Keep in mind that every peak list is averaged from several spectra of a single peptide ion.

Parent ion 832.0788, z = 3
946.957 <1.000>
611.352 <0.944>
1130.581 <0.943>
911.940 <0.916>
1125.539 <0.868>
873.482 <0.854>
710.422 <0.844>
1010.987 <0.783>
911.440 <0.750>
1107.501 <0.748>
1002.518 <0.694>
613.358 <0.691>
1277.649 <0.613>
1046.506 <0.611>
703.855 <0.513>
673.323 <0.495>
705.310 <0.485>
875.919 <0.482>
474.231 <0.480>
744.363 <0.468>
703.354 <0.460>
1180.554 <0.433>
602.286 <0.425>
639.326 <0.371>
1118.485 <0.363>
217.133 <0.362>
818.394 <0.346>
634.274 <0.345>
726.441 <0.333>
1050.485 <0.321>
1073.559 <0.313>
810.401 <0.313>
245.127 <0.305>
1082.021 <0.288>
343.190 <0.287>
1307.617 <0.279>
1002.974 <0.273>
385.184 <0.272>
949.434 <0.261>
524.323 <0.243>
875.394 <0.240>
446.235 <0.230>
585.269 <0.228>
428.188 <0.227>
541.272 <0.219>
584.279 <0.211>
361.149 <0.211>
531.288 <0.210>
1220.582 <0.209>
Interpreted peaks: 524.323 y4 | 611.352 y5 +S | 710.422 y6 +V | 873.482 y7 +Y | 1002.518 y8 +E | 1073.559 y9 +A | 1130.581 y10 +G | 1277.649 y11 +F | 639.326 y11 2+ | 810.401 y14 2+ +DQV | 875.919 y15 2+ +M | 911.440 y16 2+ +A | 946.957 y17 2+ +A | 1010.987 y18 2+ +Q | 1046.506 y19 2+ +A | 1082.021 y20 2+ +A | 1125.539 y21 2+ +S | 245.127 b2 +LM | 474.231 b5 +SAA | 602.286 b6 +Q | 673.323 b7 +A | 744.363 b8 +A | 875.394 b9 +M | 1118.485 b11 +DQ | 385.184 b4-H2O | 584.279 b6-H2O | 585.269 b6-NH3 | 217.133 a2 | 446.235 a5 | 361.149 int. MSAA | 911.940 y16 2+ 13C
Sequences that fit:
#1 LMSAAQAAMDQVFGAEYVSLHVR (confidence 99%)
Modified residues: none | Elemental formula: C109H172N30O33S2 | Bond coverage: 17 of 22

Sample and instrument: Sampled organism(s): Zea mays. Precursor fragmentation: CID.